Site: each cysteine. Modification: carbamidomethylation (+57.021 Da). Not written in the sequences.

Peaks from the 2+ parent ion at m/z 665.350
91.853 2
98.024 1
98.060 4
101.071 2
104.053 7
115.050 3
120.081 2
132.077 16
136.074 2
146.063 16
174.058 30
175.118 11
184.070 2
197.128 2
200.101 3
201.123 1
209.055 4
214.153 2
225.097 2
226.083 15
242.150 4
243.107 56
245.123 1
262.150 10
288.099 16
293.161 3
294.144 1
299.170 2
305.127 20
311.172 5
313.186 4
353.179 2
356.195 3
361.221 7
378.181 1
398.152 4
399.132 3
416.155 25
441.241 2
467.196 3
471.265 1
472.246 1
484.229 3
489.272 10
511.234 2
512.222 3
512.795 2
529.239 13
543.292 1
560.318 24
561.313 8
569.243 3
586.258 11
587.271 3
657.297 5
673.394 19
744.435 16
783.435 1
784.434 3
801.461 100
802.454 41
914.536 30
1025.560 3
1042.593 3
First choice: [Acetyl]-MNQLGALAQVSR
Certainty: very strong
Runners-up: none
Explained intensity: 75%
Bond coverage: 11 of 11
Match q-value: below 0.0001
Protein match: Prenylated Rab acceptor 1 (YIP3, P53633)
Order taken from the database: none
Fragment matches: {"101.071": "immonium Q", "104.053": "immonium M", "146.063": "a1", "174.058": "b1", "175.118": "y1", "200.101": "internal AQ", "214.153": "internal QL-CO", "242.150": "internal QL", "243.107": "internal NQ", "245.123": "y2-NH3", "262.150": "y2", "288.099": "b2", "299.170": "internal QLG", "313.186": "internal LAQ", "361.221": "y3", "398.152": "b3-H2O", "399.132": "b3-NH3", "416.155": "b3", "471.265": "y4-H2O", "472.246": "y4-NH3", "489.272": "y4", "511.234": "b4-H2O", "512.222": "b4-NH3", "512.795": "y10-H2O²⁺", "529.239": "b4", "543.292": "y5-NH3", "560.318": "y5", "569.243": "b5-NH3", "586.258": "b5", "657.297": "b6", "673.394": "y6", "744.435": "y7", "783.435": "y8-H2O", "784.434": "y8-NH3", "801.461": "y8", "914.536": "y9", "1025.560": "y10-NH3", "1042.593": "y10"}

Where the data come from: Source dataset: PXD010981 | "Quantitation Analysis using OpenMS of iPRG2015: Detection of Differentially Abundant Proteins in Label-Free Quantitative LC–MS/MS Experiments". Biological source: Saccharomyces cerevisiae. Digestion protease: trypsin. For these measurements the instrument was Q Exactive and fragmentation was done by HCD.